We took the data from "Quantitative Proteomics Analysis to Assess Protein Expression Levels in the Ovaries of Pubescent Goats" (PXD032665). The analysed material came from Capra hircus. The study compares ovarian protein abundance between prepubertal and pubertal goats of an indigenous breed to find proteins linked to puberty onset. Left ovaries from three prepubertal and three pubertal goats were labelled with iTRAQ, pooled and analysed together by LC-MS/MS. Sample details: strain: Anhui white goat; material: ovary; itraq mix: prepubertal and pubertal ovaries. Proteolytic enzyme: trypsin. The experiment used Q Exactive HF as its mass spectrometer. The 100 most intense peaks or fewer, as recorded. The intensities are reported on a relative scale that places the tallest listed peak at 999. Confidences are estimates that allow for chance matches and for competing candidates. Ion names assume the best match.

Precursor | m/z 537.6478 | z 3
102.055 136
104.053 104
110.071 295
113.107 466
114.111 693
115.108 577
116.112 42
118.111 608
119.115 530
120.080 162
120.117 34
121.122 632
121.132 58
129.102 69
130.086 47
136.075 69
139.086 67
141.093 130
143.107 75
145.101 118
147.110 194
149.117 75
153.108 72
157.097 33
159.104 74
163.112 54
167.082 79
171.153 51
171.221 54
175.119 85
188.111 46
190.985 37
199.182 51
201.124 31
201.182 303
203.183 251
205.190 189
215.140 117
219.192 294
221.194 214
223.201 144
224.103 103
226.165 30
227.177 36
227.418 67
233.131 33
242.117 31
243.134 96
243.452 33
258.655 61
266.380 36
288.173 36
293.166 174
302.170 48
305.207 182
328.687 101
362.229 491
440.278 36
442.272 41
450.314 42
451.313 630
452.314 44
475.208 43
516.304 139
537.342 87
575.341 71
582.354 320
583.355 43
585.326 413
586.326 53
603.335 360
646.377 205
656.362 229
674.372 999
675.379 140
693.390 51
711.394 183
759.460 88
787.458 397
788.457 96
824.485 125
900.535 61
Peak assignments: y1 (451.313), y1++ (226.165), y2 (582.354), y3 (711.394), y4 (824.485), b1 (362.229), b3 (516.304), b4 (603.335), b5 (674.372), b6 (787.458), b7 (900.535), y3-H2O (693.390), b4-H2O (585.326), b5-H2O (656.362), a4 (575.341), a5 (646.377), a6 (759.460), internal-LE (243.134), imm(E) (102.055), imm(M) (104.053), reporter ion (113.107), reporter ion (114.111), reporter ion (115.108), reporter ion (116.112), reporter ion (118.111), reporter ion (119.115), reporter ion (120.117), reporter ion (121.122), y1 isotope (452.314), y2 isotope (583.355), b4-H2O isotope (586.326), b5 isotope (675.379), b6 isotope (788.457)
Plausible peptides:
1) [+304.2054]-GPGSAILEMK[+304.2054] (very strong, 99%)
Formula: C57[13C]14H123N17[15N]2O20S
Theoretical neutral mass: 1609.9323 Da
Precursor mass error: -6.6 ppm
Share of listed intensity explained: 66%
Cleavages seen: 8 of 9
Residues the ladder does not order: P2-G3